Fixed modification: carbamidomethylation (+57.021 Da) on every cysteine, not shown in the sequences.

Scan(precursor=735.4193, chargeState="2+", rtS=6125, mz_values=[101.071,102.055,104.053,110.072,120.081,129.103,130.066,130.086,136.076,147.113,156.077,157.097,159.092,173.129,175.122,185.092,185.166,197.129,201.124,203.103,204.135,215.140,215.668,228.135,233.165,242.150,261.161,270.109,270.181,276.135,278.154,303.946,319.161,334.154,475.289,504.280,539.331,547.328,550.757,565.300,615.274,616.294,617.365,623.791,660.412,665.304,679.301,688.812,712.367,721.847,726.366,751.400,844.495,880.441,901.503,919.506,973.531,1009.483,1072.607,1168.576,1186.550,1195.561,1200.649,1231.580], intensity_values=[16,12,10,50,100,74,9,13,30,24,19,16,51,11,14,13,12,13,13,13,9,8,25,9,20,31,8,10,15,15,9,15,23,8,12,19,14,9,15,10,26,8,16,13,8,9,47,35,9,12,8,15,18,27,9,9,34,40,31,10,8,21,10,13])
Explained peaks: 129.10 -> a(2) | 973.53 -> y(8) | 1072.61 -> y(9) | 504.28 -> y(4) | 844.50 -> y(7) | 617.37 -> y(5) | 101.07 -> imm. Q | 157.10 -> b(2) | 270.18 -> b(3) | 175.12 -> y(1) | 102.06 -> imm. E | 1200.65 -> y(10)
Assignment: GVLQVENILSLER (near certain)
Calculated monoisotopic mass: 1468.8249 Da
Cleavages seen: 8 of 12
Protein match: Kinesin-like protein KIF13A (Kif13a, Q9EQW7)
Protein positions: 1336-1348
Observed mass: 1468.824 Da
Order not shown by the fragments: G1-V2, N7-I8, S10-E12
Likely also present: AGFWEEFESLQK (2+, m/z 735.85): 147.11 -> y(1) | 276.14 -> b(3) | 475.29 -> y(4) | 751.40 -> y(6) | 880.44 -> y(7) | 1009.48 -> y(8) | 1195.56 -> y(9)

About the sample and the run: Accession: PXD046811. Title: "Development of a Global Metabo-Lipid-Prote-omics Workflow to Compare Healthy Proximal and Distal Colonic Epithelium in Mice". Sampled organism(s): Mus musculus. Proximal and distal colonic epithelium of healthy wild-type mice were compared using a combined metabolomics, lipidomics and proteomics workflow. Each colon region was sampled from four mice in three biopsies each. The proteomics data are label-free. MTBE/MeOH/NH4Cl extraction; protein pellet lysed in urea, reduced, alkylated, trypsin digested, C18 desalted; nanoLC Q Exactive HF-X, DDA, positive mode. Sample details: genotype: wild type; health: healthy. Proteolysis was carried out with trypsin. The mass spectrometer used was Q Exactive HF-X, with HCD as the fragmentation method.